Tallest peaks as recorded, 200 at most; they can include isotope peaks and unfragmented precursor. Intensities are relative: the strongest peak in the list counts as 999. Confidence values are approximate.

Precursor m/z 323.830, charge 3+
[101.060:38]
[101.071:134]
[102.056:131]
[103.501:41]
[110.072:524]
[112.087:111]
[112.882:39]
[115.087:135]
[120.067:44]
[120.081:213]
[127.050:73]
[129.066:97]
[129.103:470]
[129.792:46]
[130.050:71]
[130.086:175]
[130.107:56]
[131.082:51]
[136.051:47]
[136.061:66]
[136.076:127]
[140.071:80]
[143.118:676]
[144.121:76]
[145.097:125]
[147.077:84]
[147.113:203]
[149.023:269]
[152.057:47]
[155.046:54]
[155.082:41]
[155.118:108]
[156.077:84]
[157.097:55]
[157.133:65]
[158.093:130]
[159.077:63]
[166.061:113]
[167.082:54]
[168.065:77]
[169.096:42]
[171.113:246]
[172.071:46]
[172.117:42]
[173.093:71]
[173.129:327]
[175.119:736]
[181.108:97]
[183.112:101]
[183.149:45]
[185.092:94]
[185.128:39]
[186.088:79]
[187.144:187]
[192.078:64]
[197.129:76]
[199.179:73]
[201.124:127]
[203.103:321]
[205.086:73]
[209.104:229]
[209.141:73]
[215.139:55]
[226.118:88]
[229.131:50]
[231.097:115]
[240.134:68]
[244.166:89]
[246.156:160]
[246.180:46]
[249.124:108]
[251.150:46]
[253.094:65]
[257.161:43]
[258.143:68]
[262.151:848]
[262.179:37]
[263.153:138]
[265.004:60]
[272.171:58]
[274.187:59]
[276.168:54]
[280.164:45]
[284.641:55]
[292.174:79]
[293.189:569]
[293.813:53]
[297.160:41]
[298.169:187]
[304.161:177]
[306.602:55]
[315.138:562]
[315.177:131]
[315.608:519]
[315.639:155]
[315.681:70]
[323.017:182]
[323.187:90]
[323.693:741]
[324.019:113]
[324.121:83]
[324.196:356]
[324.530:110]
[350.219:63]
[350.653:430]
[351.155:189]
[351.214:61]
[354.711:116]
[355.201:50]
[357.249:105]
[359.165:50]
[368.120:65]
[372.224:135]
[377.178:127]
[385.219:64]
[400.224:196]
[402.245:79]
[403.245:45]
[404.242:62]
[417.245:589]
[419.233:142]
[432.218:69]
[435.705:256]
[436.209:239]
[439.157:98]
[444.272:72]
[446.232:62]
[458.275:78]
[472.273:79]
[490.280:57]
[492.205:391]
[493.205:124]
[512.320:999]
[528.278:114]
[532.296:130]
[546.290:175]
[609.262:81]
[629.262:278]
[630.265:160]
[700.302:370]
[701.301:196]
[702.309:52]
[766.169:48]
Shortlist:
1. VGIAHDDSR (firm)
Mods: none; Monoisotopic mass: 968.4676 Da; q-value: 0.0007; From protein: 2-hydroxychromene-2-carboxylate isomerase (C7S16_1880, A0AAW9CUJ2); Observed mass: 968.468 Da; Stretches of unproven order: none
Fragment annotation:
| m/z | ion |
|---|---|
| 262.151 | y2 |
| 175.119 | y1 |
| 315.138 | y5 2+ |
| 110.072 | imm(H) |
| 129.103 | a2 |
| 350.653 | y6 2+ |
| 492.205 | y4 |
| 700.302 | y6 |
| 629.262 | y5 |
| 435.705 | y8 2+ |
| 436.209 | y8 2+ isotope |
| 701.301 | y6 isotope |
| 351.155 | y6 2+ isotope |
| 630.265 | y5 isotope |
| 315.639 | y5 2+ isotope |
| 263.153 | y2 isotope |
| 158.093 | y1-NH3 |
| 377.178 | y3 |
| 493.205 | y4 isotope |
| 112.087 | imm(R-NH3) |
| 439.157 | internal-AHDD |
| 368.120 | internal-HDD |
| 157.097 | b2 |
| 702.309 | y6 2nd isotope |
| 359.165 | y3-H2O |

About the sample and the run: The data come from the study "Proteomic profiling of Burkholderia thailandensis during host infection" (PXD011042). The study covers Homo sapiens and Burkholderia thailandensis. Sample details: extract: total lysate (input); fraction: gel band 9. enzyme=trypsin. Acquisition instrument: Q Exactive.